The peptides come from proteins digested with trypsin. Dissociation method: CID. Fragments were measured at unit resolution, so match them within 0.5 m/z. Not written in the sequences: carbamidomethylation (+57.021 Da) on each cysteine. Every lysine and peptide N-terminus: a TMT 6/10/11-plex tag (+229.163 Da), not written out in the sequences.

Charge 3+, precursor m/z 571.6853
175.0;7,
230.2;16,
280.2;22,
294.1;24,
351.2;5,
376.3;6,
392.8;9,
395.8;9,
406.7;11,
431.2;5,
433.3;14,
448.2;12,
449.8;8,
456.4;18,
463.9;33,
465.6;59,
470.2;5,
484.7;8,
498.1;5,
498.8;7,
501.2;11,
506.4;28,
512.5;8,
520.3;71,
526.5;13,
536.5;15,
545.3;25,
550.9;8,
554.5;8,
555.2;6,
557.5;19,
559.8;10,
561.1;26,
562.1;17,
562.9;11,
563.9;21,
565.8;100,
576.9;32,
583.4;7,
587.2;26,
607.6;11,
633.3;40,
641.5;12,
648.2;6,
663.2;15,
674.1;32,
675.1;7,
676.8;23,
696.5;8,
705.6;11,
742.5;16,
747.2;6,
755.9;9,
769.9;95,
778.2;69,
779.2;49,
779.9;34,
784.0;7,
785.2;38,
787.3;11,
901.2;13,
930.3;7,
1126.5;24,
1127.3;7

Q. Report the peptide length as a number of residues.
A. 11 residues.

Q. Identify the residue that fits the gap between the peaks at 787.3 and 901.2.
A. gap=113.9; residue=asparagine (N); residue mass=114.0

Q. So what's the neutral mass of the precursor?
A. Evaluating 3 × (m/z − 1.00728) gives 1712.034 Da.

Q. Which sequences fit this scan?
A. KPQNIILSGER - 99%

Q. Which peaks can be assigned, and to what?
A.
565.8 → prec-H2O^3
769.9 → b10^2
520.3 → b5^2
633.3 → b7^2
463.9 → b4^2
576.9 → b6^2
674.1 → y6
587.2 → b1
561.1 → y5
294.1 → b1^2
1126.5 → y10
676.8 → b8^2
563.9 → y10^2
901.2 → y8
448.2 → y4
787.3 → y7
406.7 → b3^2
705.6 → b9^2
696.5 → b9-H2O^2
175.0 → y1
675.1 → y6 13C
1127.3 → y10 13C

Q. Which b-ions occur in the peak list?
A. b1, b3, b4, b5, b6, b7, b8, b9 and b10.

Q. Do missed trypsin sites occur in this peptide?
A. No, none.

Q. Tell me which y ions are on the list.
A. y1, y4, y5, y6, y7, y8 and y10.